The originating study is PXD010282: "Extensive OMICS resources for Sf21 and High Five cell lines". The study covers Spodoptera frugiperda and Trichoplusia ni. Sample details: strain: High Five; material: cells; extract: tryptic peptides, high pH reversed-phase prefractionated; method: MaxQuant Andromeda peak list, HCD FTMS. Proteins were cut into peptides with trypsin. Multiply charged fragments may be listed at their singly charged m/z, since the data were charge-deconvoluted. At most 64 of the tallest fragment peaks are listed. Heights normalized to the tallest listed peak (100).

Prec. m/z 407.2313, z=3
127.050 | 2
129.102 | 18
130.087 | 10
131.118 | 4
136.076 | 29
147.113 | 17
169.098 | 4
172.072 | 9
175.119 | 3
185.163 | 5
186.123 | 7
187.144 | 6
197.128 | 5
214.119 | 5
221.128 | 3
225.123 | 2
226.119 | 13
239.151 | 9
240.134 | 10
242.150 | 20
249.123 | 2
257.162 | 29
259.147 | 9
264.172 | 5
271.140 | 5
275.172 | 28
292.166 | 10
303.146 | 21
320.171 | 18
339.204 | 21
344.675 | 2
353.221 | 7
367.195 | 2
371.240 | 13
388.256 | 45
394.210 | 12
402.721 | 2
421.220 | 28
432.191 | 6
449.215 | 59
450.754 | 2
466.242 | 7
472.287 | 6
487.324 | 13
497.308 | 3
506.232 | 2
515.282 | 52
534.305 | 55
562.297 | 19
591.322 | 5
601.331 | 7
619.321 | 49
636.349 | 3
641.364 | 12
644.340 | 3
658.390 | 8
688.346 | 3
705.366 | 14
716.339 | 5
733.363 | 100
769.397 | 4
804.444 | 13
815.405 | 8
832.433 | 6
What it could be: {"YREIGNVIQK": 0.99}
Mods: none; Chemical formula: C54H90N16O16; Error: -0.0 ppm; Explained intensity: 72%; Bond coverage: 8 of 9; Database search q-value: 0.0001; Residues whose order the peaks leave open: Y1-R2
What each peak is:
129.102	y1-18
130.087	y1-17
136.076	immonium Y
147.113	y1
172.072	GN internal
186.123	NV-28 internal
214.119	NV internal
242.150	IQ internal
257.162	y2-18
271.140	GNV internal
275.172	y2
303.146	b2-17
320.171	b2
388.256	y3
421.220	a3
432.191	b3-17
449.215	b3
487.324	y4
534.305	a4
562.297	b4
591.322	a5
619.321	b5
641.364	y6-17
658.390	y6
705.366	a6
716.339	b6-17
733.363	b6
815.405	b7-17
832.433	b7